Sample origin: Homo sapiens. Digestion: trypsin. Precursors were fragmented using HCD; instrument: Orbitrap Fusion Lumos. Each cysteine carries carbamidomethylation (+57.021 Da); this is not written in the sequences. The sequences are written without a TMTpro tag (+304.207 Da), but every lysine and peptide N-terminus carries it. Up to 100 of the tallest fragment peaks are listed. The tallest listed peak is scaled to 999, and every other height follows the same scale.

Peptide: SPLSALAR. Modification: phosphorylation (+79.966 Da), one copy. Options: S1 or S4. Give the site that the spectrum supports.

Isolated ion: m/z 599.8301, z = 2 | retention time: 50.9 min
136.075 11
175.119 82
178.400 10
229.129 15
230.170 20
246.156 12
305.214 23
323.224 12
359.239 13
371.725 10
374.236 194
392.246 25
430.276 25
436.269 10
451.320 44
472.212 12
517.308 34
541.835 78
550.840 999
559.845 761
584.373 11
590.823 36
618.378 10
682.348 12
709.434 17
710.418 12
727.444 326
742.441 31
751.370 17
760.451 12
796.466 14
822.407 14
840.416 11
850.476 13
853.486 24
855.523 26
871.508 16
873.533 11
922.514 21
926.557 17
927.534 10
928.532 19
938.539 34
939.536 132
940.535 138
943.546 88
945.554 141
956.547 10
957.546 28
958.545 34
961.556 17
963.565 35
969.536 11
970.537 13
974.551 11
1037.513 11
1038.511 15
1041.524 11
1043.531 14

The site is S1: S[Phospho]PLSALAR. b1 at 472.212, y5 at 517.308 and y7 at 727.444 will fit S1 but will not fit S4.

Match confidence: 99%
Peak annotations: 175.12 y1, 229.13 y2-NH3, 246.16 y2, 305.21 intact tag, 359.24 y3, 430.28 y4, 472.21 b1, 517.31 y5, 550.84 precursor-H3PO4++, 584.37 b3-H3PO4, 590.82 precursor-H2O++, 682.35 b3, 709.43 y7-H2O, 710.42 y7-NH3, 727.44 y7, 742.44 b5-H3PO4, 751.37 b4-H2O, 822.41 b5-H2O, 840.42 b5, 855.52 b6-H3PO4, 926.56 b7-H3PO4